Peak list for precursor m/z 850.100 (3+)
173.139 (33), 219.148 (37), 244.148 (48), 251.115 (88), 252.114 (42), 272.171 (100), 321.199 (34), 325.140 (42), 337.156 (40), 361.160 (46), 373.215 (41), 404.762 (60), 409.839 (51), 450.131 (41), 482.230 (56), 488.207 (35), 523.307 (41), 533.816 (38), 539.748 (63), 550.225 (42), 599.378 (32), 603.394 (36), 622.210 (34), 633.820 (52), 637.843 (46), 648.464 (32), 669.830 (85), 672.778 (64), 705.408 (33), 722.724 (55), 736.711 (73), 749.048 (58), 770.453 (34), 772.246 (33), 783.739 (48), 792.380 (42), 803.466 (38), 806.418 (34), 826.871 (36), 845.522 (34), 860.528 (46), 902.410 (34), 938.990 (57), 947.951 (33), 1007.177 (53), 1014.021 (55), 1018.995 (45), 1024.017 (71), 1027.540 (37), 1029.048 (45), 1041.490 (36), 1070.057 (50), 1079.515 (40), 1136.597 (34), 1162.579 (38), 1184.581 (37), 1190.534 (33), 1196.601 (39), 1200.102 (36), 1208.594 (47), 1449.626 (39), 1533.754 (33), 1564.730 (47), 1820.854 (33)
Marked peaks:
| m/z | ion |
|---|---|
| 1190.534 | b9 |
| 902.410 | b14++ |
| 373.215 | y4-H2O |
| 599.378 | y6-H2O |
Proposed sequence: DYSQYYRTIEELQNKILTATV, low, 60%

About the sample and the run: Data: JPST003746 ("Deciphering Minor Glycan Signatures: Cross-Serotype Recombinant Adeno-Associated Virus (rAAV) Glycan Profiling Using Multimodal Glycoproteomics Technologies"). The study profiles minor glycan signatures in recombinant adeno-associated virus preparations across serotypes using lectin microarrays and LC-MS/MS glycoproteomics. Runs compare Urtica dioica lectin (UDA) single-step protein-level enrichment with UDA protein/glycopeptide dual enrichment around Asp-N digestion, on vectors of different serotypes including empty capsids. Sample details: organism: adeno-associated virus (recombinant vector); strain: AAV serotype 5; material: purified recombinant AAV vector preparation. Proteins were cut into peptides with Asp-N. Instrument = timsTOF fleX MALDI-2.